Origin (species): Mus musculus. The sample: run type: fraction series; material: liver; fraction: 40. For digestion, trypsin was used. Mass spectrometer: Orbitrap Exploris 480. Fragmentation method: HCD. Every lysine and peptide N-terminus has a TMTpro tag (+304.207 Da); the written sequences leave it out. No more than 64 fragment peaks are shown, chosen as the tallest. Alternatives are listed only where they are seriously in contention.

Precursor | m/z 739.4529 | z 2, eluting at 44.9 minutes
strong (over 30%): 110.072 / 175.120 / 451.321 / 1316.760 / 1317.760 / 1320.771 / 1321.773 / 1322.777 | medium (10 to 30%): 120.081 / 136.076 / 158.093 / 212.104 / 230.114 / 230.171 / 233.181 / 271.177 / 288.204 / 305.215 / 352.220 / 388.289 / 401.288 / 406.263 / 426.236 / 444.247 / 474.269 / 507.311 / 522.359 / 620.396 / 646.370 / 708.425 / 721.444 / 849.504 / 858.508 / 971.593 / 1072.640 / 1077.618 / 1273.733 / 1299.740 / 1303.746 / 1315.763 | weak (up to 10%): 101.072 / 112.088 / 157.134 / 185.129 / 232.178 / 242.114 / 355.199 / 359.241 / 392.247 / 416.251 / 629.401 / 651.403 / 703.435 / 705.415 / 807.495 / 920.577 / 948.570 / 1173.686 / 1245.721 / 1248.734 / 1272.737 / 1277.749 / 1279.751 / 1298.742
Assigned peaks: 175.120 y(1) +R, 288.204 y(2) +I, 401.288 y(3) +I, 629.401 y(5) +VE, 858.508 y(7) +TQ, 971.593 y(8) +L, 1072.640 y(9) +T, 406.263 b(1) +T, 507.311 b(2) +T, 620.396 b(3) +L, 721.444 b(4) +T, 849.504 b(5) +Q, 948.570 b(6) +V, 1077.618 b(7) +E, 158.093 y(1)-NH3, 271.177 y(2)-NH3, 703.435 b(4)-H2O, 920.577 a(6), 444.247 internal TLTQ, 101.072 Q immonium, 112.088 R-NH3 immonium, 305.215 intact tag
Possible sequences:
1. TTLTQVEIIR, probability 0.99
PTMs: only the fixed ones
Calculated mass: 1476.8836 Da
Explained intensity: 33%
Backbone bonds with an ion: 9 of 9
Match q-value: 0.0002
From protein: Rho guanine nucleotide exchange factor 26 (Arhgef26, D3YYY8)
Taxon: Mus musculus